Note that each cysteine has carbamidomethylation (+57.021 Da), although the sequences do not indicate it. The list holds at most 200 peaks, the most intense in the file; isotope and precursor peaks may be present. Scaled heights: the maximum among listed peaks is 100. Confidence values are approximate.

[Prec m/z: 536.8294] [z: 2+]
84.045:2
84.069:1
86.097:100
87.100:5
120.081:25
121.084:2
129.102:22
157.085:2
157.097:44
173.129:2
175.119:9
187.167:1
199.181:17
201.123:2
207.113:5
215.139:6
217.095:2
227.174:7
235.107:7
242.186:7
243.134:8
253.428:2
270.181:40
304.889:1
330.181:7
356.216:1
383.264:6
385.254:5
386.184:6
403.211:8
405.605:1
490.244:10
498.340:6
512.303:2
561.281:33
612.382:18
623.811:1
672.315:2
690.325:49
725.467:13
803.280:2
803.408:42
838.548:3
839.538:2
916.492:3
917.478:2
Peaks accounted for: 86.097 imm. L/I, 87.100 imm. L/I isotope, 120.081 imm. F, 121.084 imm. F isotope, 175.119 y1+, 207.113 a2+, 217.095 b2-H2O+, 235.107 b2+, 330.181 b3-H2O+, 385.254 y3+, 498.340 y4+, 612.382 y5+, 725.467 y6+, 838.548 y7+
Ranked matches:
1) FSLLNLPLR - confident, 99%
Modifications: none; Elemental formula: C51H85N13O12; Precursor mass error: +0.2 ppm; Residues whose order the peaks leave open: F1-S2, P7-L8

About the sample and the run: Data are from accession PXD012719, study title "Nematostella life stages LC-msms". Origin (species): Nematostella vectensis. The proteins were cleaved with trypsin. Mass spectrometer: Q Exactive. Fragment peaks have been charge-reduced to 1+ wherever their charge could be determined.